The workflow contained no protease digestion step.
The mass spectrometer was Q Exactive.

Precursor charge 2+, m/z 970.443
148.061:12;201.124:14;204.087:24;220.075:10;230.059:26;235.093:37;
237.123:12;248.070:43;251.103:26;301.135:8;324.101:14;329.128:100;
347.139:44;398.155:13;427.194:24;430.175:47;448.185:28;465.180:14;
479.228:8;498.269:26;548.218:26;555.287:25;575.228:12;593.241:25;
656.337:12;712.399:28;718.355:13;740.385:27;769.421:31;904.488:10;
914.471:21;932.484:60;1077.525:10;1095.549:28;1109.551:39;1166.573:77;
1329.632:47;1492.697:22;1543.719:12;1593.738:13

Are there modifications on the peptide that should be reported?
Reportable modification: yes; carbamidomethylation on C1.

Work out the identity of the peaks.
329.128 is b3-H2O; 1166.573 is y11; 1329.632 is y12; 430.175 is b4-H2O; 347.139 is b3; 248.070 is b2; 1109.551 is y10; 235.093 is y2; 448.185 is b4; 740.385 is y6; 251.103 is int(YS); 230.059 is b2-H2O; 498.269 is int(PSGQK); 593.241 is b5-H2O; 1492.697 is y13; 201.124 is int(VT); 1593.738 is y14; 398.155 is y3; 148.061 is y1; 220.075 is a2

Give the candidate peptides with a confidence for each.
C(cam)SVTYYGPSGQKTIYSE (99%)

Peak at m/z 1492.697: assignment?
At m/z 1492.697: y13, corresponding to the last 13 residues (YYGPSGQKTIYSE), charge 1+.